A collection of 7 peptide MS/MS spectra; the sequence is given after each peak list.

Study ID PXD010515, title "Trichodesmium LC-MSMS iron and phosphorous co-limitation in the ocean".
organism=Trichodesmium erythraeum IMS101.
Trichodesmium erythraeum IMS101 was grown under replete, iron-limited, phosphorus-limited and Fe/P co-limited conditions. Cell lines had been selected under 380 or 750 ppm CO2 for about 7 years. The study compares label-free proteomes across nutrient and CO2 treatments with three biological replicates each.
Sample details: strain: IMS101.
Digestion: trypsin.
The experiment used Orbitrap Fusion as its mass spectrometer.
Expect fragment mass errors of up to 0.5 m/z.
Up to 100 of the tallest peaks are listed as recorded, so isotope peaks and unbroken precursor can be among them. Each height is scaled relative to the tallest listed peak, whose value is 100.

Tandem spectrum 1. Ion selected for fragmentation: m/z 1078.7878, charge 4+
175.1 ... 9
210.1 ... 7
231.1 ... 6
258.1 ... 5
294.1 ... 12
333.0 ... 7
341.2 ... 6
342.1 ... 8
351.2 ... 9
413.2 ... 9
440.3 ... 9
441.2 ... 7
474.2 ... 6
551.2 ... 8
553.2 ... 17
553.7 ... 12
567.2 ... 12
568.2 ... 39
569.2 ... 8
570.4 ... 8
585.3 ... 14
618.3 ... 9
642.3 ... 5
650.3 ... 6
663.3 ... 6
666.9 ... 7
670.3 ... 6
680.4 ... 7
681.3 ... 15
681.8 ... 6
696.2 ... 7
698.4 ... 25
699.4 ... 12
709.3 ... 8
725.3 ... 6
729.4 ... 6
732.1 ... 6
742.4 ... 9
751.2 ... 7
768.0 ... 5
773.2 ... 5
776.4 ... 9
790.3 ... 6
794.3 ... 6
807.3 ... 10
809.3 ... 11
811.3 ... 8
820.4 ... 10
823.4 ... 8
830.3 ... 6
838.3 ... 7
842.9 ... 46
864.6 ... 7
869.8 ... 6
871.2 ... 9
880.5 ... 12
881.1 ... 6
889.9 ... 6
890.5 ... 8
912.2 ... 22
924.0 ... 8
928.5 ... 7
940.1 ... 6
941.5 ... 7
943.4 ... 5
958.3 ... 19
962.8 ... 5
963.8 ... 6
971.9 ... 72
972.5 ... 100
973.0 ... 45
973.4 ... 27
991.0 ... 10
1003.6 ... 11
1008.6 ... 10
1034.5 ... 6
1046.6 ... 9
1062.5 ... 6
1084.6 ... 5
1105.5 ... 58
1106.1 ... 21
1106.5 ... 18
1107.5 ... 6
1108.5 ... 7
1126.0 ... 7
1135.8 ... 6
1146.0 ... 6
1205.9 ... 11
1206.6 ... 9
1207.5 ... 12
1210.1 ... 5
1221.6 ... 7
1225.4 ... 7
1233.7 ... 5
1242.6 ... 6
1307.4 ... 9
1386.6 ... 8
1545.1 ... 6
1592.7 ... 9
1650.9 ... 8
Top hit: QQTNIIPQTAESQTNSVEETVAPPVGPSTTTPQETVTQFR, 90%
Calculated mass: 4311.1143 Da; Residues the ladder does not order: Q1-I5, P7-A22, P23-G26, P27-T29, E34-T35, T37-F39
Fragment assignments:
* 972.5 = y18^2
* 1105.5 = y9
* 568.2 = b5-NH3
* 698.4 = b6
* 553.2 = y9^2
* 681.3 = b6-NH3
* 585.3 = b5
* 880.5 = y7
* 699.4 = b6 13C
* 1207.5 = b11-NH3
* 567.2 = b5-H2O
* 1008.6 = y8
* 1592.7 = y14
* 1307.4 = y11
* 175.1 = y1
* 1206.6 = y10
* 569.2 = b5-NH3 13C
* 551.2 = y4
* 680.4 = b6-H2O
* 650.3 = y5
* 341.2 = b3-NH3

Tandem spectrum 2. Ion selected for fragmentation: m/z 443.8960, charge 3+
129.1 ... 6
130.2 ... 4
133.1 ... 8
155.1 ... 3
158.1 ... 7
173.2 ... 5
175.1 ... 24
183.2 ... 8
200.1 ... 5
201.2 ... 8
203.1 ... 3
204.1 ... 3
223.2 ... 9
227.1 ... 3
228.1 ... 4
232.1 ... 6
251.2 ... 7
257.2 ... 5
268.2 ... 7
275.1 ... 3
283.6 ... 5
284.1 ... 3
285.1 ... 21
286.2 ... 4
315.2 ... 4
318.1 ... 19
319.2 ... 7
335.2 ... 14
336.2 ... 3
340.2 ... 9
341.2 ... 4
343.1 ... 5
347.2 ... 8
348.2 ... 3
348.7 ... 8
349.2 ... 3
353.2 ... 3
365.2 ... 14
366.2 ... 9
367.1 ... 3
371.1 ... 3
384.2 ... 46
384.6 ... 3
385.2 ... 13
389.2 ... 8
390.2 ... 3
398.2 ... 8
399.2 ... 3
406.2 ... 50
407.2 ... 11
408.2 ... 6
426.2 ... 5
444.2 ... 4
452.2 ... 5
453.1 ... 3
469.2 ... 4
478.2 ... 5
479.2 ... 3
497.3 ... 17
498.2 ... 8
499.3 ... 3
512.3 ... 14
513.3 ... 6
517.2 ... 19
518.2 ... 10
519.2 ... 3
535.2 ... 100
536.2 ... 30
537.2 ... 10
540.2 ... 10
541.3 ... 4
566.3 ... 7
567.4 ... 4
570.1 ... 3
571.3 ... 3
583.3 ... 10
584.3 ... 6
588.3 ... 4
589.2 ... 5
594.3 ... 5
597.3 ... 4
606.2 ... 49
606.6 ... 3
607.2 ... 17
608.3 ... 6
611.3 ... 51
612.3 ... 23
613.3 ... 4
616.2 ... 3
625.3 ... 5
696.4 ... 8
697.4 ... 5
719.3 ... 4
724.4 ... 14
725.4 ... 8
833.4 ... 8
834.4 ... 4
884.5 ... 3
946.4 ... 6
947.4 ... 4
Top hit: VFHINIAEAC[Carbamidomethyl]R, 99%
Calculated mass: 1328.6659 Da; Residues the ladder does not order: V1-H3
Fragment assignments:
* 535.2 = y4
* 611.3 = b5
* 406.2 = y3
* 606.2 = y5
* 384.2 = b3
* 536.2 = y4 13C
* 175.1 = y1
* 612.3 = b5 13C
* 318.1 = y2-NH3
* 517.2 = y4-H2O
* 497.3 = b4
* 335.2 = y2
* 724.4 = b6
* 407.2 = y3 13C
* 398.2 = b7^2
* 725.4 = b6 13C
* 833.4 = y7
* 158.1 = y1-NH3
* 946.4 = y8
* 947.4 = y8 13C
* 719.3 = y6
* 834.4 = y7 13C

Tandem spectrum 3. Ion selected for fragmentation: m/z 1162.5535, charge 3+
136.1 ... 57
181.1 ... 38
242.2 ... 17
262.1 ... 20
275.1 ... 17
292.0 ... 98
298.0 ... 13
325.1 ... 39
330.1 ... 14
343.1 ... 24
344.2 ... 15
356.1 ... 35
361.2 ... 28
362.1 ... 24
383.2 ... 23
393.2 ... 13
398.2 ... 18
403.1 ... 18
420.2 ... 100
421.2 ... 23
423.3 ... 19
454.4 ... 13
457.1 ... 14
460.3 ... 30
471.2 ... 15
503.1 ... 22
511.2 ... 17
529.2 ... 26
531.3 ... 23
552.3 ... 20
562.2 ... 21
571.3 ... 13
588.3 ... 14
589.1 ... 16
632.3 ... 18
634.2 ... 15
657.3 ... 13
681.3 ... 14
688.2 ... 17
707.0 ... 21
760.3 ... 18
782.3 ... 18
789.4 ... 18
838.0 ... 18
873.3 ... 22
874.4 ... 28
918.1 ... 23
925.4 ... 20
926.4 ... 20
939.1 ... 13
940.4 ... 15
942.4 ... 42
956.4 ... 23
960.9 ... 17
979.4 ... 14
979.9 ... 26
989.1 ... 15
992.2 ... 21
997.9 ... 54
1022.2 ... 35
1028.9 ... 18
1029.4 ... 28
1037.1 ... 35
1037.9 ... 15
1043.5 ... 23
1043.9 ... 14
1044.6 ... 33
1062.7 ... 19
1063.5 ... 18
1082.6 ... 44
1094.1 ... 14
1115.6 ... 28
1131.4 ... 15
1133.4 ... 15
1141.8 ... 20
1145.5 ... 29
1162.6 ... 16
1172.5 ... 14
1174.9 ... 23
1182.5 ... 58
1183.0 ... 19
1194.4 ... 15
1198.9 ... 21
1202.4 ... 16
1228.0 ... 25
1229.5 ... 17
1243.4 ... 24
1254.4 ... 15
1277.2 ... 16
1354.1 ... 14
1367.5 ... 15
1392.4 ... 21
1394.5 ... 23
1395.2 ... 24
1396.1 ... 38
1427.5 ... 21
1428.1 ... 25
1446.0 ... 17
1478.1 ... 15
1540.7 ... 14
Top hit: YQQITPEEFTINPDRPEDYEQLM[Oxidation]TAVVDK, 90%
Calculated mass: 3484.6344 Da; Residues the ladder does not order: Y1-Q2, I4-T5, P6-L22, D28-K29
Fragment assignments:
* 420.2 = b3
* 292.0 = b2
* 136.1 = Imm-Y
* 181.1 = y3^2
* 460.3 = y4
* 361.2 = y3
* 1428.1 = b23^2
* 343.1 = y3-H2O
* 531.3 = y5
* 421.2 = b3 13C
* 262.1 = y2
* 632.3 = y6
* 275.1 = b2-NH3
* 1478.1 = b24^2
* 634.2 = b5
* 1354.1 = b22^2

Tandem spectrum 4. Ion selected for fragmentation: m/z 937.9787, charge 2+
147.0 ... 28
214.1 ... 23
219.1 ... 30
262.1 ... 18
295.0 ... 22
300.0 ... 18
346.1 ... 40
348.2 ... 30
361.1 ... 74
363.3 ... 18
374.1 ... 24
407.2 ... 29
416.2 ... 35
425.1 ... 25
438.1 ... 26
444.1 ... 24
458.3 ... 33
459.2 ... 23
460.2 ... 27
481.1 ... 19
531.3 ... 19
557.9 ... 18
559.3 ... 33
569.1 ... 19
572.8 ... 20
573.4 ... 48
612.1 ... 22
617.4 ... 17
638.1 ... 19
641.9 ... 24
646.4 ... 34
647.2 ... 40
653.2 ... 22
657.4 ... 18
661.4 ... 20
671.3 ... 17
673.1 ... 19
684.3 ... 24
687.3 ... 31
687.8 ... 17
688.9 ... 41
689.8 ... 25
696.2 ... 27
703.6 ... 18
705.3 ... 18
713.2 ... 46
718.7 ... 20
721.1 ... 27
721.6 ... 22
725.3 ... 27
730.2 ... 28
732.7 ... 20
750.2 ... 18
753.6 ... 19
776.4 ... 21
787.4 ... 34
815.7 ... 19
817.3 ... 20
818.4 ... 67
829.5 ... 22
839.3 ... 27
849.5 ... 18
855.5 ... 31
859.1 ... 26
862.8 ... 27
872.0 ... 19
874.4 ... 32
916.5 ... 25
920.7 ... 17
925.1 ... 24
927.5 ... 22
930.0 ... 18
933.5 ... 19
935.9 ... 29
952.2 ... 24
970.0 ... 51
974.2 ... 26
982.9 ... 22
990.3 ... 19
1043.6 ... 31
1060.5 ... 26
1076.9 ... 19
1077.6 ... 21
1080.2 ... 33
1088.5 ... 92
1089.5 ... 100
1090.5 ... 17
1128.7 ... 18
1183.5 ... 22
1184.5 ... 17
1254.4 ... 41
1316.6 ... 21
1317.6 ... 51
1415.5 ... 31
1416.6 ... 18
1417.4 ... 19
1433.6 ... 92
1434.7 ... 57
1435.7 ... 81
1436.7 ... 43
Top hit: NVM[Oxidation]VVLDPSEEGKNSLK, 90%
Calculated mass: 1873.9455 Da; Residues the ladder does not order: N1-V2, L6-D7, P8-E11, G12-L16
Fragment assignments:
* 1088.5 = y10
* 361.1 = b3
* 646.4 = y6
* 787.4 = b7
* 559.3 = b5
* 147.0 = y1
* 460.2 = b4
* 214.1 = b2
* 1316.6 = y12
* 531.3 = a5

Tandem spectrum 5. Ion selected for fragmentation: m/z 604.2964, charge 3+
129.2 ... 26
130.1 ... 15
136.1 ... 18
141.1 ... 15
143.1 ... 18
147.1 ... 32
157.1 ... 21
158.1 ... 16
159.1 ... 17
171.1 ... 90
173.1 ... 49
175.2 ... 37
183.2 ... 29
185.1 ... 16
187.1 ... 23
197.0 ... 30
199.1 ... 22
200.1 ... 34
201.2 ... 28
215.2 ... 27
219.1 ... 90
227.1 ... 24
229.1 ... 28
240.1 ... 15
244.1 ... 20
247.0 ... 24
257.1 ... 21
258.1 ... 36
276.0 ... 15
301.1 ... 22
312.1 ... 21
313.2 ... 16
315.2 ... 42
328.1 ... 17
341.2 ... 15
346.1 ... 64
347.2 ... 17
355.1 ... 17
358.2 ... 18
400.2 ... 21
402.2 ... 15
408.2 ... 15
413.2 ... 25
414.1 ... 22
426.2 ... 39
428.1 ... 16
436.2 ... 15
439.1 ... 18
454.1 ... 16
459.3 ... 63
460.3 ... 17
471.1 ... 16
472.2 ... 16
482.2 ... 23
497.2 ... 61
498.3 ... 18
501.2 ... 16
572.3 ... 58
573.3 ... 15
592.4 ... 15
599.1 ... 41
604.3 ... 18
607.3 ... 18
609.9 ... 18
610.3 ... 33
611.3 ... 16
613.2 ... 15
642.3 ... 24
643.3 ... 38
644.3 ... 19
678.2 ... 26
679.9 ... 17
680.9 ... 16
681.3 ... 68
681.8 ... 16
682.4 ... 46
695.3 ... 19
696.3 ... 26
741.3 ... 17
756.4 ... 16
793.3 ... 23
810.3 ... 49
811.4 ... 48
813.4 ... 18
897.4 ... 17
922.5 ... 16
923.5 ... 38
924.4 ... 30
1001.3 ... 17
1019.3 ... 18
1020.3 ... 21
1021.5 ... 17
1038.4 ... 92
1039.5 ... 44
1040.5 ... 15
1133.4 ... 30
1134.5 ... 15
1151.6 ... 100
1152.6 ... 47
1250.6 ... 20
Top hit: DMGEQVLDLEALANHR, 99%
Calculated mass: 1809.8679 Da; Residues the ladder does not order: D1-M2, G3-Q5
Fragment assignments:
* 1151.6 = y10
* 1038.4 = y9
* 219.1 = a2
* 681.3 = y6
* 497.2 = y4
* 810.3 = y7
* 1152.6 = y10 13C
* 1039.5 = y9 13C
* 426.2 = y3
* 923.5 = y8
* 175.2 = y1
* 610.3 = y5
* 247.0 = b2
* 793.3 = y7-NH3
* 157.1 = y1-H2O
* 312.1 = y2
* 1250.6 = y11
* 498.3 = y4 13C
* 1001.3 = b9
* 501.2 = b9^2
* 611.3 = y5 13C
* 592.4 = b11-H2O^2 or y5-H2O
* 408.2 = y3-H2O
* 276.0 = a3

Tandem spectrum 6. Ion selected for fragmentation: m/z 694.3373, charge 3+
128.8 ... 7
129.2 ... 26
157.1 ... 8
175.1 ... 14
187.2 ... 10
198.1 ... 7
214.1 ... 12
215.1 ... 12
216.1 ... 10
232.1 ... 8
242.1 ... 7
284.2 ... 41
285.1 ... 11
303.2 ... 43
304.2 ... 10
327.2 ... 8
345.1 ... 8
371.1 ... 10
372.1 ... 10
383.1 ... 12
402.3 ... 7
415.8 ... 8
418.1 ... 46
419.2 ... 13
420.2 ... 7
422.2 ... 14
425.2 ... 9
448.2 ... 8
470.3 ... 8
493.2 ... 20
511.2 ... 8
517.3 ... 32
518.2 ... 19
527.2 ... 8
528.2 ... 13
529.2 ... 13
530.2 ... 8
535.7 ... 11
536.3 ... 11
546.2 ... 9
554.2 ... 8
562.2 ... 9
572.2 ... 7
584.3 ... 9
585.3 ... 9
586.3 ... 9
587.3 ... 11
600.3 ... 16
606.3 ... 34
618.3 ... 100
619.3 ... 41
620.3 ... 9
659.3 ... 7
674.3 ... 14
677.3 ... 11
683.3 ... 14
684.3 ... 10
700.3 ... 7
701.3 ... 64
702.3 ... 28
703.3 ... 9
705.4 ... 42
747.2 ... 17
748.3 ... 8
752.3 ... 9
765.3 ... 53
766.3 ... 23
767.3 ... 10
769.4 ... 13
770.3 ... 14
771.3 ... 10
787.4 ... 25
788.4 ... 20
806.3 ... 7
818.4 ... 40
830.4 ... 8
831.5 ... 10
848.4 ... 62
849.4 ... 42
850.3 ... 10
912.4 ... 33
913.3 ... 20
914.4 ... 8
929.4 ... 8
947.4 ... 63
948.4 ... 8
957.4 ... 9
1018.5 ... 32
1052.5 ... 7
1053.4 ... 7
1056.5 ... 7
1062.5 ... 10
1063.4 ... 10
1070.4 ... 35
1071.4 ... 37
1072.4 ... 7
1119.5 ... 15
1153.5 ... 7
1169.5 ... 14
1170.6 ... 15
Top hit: IKSEGANSPADVFM[Oxidation]TVDAGR, 99%
Calculated mass: 2079.9895 Da; Residues the ladder does not order: I1-K2, S3-A6, P9-D11
Fragment assignments:
* 618.3 = y6
* 765.3 = y7
* 418.1 = y4
* 303.2 = y3
* 619.3 = y6 13C
* 1070.4 = b11
* 912.4 = y8
* 517.3 = y5
* 787.4 = b8
* 766.3 = y7 13C
* 913.3 = y8 13C
* 600.3 = y6-H2O
* 1169.5 = b12
* 175.1 = y1
* 683.3 = b7-NH3
* 770.3 = b8-NH3
* 419.2 = y4 13C
* 769.4 = b8-H2O
* 214.1 = y2-H2O or a2
* 383.1 = y7^2
* 535.7 = b11^2
* 586.3 = b6
* 585.3 = b12^2
* 157.1 = y1-H2O
* 232.1 = y2
* 700.3 = b7
* 659.3 = b13^2
* 1052.5 = b11-H2O
* 242.1 = b2

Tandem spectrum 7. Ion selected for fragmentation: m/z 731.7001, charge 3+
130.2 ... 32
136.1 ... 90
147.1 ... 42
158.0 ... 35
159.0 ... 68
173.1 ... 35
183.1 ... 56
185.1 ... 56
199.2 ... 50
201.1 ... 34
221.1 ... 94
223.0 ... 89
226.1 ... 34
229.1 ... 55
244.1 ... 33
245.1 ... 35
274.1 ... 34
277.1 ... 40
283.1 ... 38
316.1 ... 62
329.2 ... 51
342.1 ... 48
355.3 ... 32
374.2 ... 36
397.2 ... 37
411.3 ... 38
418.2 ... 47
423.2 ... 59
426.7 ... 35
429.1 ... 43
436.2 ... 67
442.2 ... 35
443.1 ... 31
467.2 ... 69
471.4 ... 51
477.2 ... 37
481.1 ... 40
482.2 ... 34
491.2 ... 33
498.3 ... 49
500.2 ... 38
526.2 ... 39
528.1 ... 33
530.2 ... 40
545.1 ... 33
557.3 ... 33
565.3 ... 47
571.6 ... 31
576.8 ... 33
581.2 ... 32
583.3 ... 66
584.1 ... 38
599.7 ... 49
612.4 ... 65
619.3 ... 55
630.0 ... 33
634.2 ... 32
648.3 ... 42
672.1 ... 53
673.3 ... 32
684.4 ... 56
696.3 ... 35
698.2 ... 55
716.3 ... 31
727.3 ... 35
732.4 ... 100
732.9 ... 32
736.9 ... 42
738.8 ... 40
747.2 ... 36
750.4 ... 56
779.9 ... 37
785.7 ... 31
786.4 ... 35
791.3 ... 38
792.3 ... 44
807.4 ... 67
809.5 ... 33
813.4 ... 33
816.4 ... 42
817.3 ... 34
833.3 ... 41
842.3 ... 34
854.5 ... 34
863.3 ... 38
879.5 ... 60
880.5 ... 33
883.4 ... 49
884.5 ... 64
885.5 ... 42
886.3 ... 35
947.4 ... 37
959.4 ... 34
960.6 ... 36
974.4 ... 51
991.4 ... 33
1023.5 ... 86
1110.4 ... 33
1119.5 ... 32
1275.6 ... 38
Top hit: TFWEQLLHSPEEIFTSTK, 90%
Calculated mass: 2192.0790 Da; Residues the ladder does not order: T1-L7, H8-S9, P10-E12, T15-T17
Fragment assignments:
* 221.1 = a2
* 159.0 = Imm-W
* 436.2 = y4
* 583.3 = y5
* 879.5 = b14^2
* 147.1 = y1
* 526.2 = y9^2
* 1275.6 = y11
* 696.3 = y6